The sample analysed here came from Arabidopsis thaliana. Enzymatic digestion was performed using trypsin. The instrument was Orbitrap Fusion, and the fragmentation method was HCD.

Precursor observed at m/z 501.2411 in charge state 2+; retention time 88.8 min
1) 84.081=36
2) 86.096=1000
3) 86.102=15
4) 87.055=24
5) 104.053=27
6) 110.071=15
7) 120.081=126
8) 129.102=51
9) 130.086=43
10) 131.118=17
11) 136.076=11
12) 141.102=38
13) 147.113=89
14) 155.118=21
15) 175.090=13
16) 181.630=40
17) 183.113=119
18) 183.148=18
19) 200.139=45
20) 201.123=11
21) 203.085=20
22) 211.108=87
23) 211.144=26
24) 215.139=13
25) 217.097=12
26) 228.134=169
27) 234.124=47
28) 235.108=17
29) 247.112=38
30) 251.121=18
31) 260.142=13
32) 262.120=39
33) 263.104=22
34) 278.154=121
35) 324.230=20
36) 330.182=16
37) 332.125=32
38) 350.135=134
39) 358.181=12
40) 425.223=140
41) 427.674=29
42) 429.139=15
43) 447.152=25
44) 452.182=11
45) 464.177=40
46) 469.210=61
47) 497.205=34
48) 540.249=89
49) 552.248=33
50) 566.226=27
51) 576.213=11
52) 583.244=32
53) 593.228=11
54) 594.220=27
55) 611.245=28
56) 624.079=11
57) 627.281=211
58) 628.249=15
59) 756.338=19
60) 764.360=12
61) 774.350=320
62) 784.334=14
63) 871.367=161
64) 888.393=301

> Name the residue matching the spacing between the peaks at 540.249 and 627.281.
The gap comes to 87.032. The residue that fits is serine (S), residue mass 87.032.

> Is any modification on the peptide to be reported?
No, none to report.

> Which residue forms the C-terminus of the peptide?
Lysine, K.

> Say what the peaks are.
imm K-NH3 at 84.08; imm L/I at 86.10; imm N at 87.06; imm M at 104.05; imm F at 120.08; y(1)-H2O at 129.10; y(1)-NH3 at 130.09; y(1) at 147.11; a(2) at 200.14; b(2)-NH3 at 211.11; FS-H2O internal at 217.10; b(2) at 228.13; NF-CO internal at 234.12; FS internal at 235.11; y(2)-H2O at 260.14; NF internal at 262.12; DF internal at 263.10; y(2) at 278.15; FSD-H2O internal at 332.13; FSD internal at 350.14; y(3) at 425.22; NFSD internal at 464.18; FSDF internal at 497.21; y(4) at 540.25; y(5) at 627.28; y(6)-H2O at 756.34; y(6) at 774.35; y(7)-NH3 at 871.37; y(7) at 888.39

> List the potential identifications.
#1 INFSDFMK 99%